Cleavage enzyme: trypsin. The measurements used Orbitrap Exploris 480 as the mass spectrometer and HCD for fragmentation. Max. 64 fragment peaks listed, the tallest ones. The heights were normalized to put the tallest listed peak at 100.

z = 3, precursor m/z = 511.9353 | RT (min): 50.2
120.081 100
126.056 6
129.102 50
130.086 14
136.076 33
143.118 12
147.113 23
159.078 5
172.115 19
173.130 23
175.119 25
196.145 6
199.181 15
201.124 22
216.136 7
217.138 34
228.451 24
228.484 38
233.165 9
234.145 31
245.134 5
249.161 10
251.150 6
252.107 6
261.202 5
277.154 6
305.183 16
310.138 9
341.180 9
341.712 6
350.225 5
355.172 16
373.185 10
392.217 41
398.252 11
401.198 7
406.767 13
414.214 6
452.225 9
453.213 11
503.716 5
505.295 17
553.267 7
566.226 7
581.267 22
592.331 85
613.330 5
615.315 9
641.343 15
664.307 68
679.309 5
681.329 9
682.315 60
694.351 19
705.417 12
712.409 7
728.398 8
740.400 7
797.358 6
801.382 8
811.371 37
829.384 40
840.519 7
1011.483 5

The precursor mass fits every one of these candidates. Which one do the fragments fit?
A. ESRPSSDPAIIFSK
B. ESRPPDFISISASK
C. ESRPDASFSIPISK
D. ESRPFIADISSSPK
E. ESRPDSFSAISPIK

It is B, ESRPPDFISISASK. Compare the matched b and y ions: 4 for A, 12 for B, 4 for C, 3 for D and 3 for E.

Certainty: firm
Peak identities: 147.113 is y1+ | 234.145 is y2+ | 305.183 is y3+ | 392.217 is y4+ | 505.295 is y5+ | 592.331 is y6+ | 705.417 is y7+ | 373.185 is b3+ | 682.315 is b6+ | 829.384 is b7+ | 615.315 is b11++ | 694.351 is b13++ | 129.102 is y1-H2O+ | 130.086 is y1-NH3+ | 216.136 is y2-H2O+ | 355.172 is b3-H2O+ | 452.225 is b4-H2O+ | 453.213 is b4-NH3+ | 664.307 is b6-H2O+ | 811.371 is b7-H2O+ | 1011.483 is b9-H2O+ | 159.078 is internal SA | 173.130 is internal IS-CO | 201.124 is internal IS | 310.138 is internal PPD | 120.081 is imm(F)